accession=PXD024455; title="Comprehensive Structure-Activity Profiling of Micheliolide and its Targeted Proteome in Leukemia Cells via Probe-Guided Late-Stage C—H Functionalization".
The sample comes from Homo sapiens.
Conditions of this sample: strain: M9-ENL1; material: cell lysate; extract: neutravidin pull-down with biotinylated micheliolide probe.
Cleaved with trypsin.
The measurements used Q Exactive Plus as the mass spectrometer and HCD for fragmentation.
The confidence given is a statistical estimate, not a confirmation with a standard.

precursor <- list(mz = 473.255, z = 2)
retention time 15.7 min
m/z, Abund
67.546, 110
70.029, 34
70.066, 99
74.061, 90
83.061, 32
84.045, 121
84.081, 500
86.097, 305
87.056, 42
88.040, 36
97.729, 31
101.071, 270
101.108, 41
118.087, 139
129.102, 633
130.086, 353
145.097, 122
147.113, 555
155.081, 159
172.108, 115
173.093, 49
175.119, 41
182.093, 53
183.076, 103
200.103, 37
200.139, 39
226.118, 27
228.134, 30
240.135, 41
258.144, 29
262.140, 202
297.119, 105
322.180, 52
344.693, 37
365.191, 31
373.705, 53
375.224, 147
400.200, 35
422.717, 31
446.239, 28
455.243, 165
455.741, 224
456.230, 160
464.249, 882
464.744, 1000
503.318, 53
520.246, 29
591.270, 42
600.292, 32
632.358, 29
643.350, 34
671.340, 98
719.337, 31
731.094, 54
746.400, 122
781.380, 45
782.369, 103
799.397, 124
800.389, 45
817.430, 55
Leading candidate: QANEKLDK
Reliability: 0.99
Lower-ranked matches: none in contention
Molecular formula: C39H68N12O15 | Calculated mass: 944.4927 Da | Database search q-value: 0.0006 | Protein match: Dedicator of cytokinesis protein 8 (DOCK8, Q8NF50) | Measured neutral mass: 944.495 Da | Order taken from the database: none
Interpreted peaks: {"147.113": "y1+", "262.140": "y2+", "375.224": "y3+", "503.318": "y4+", "632.358": "y5+", "746.400": "y6+", "373.705": "y6++", "817.430": "y7+", "200.103": "b2+", "799.397": "b7+", "400.200": "b7++", "129.102": "y1-H2O+", "130.086": "y1-NH3+", "365.191": "y6-NH3++", "182.093": "b2-H2O+", "183.076": "b2-NH3+", "297.119": "b3-NH3+", "781.380": "b7-H2O+", "782.369": "b7-NH3+", "101.071": "a1+", "172.108": "a2+", "464.249": "precursor-H2O++", "464.744": "precursor-NH3++", "240.135": "int EK-H2O", "258.144": "int EK", "84.045": "imm E-H2O", "84.081": "imm K-NH3", "86.097": "imm L/I", "87.056": "imm N", "88.040": "imm D", "101.108": "imm K"}